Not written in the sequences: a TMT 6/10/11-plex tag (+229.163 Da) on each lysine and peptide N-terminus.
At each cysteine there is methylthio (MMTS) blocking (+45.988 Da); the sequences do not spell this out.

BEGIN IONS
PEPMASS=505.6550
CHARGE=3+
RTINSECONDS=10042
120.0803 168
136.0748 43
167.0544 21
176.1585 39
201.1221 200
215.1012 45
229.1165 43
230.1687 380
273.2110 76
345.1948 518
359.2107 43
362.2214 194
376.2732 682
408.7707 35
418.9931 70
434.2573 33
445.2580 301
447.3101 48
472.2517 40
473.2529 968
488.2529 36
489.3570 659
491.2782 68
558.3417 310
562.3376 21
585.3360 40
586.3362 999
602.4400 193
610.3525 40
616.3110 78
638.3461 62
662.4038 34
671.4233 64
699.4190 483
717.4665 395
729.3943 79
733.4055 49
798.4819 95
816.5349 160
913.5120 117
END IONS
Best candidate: DQLIVDLLK
Assignment confidence: almost certain
Modified residues: only the fixed ones
Molecular formula: C64[13C]8H125N13[15N]2O19
Theoretical neutral mass: 1513.9485 Da
Intensity explained: 84%
Bond coverage: 8 of 8
Protein: L-lactate dehydrogenase (Ldha, Q3THB4)
Position in protein: 6-14
Organism: Mus musculus
Precursor neutral mass: 1513.943 Da
Ions assigned:
* 376.2732 = y1
* 489.3570 = y2
* 602.4400 = y3
* 717.4665 = y4
* 816.5349 = y5
* 408.7707 = y5^2+
* 345.1948 = b1
* 473.2529 = b2
* 586.3362 = b3
* 699.4190 = b4
* 798.4819 = b5
* 913.5120 = b6
* 445.2580 = a2
* 558.3417 = a3
* 671.4233 = a4
* 201.1221 = internal DL-CO
* 215.1012 = internal VD
* 229.1165 = internal DL
* 230.1687 = intact tag

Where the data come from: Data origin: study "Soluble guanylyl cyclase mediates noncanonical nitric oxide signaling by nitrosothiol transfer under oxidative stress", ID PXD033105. Species listed for the study: Mus musculus and Rattus norvegicus. Cleavage enzyme: trypsin. Instrument of acquisition: Q Exactive HF.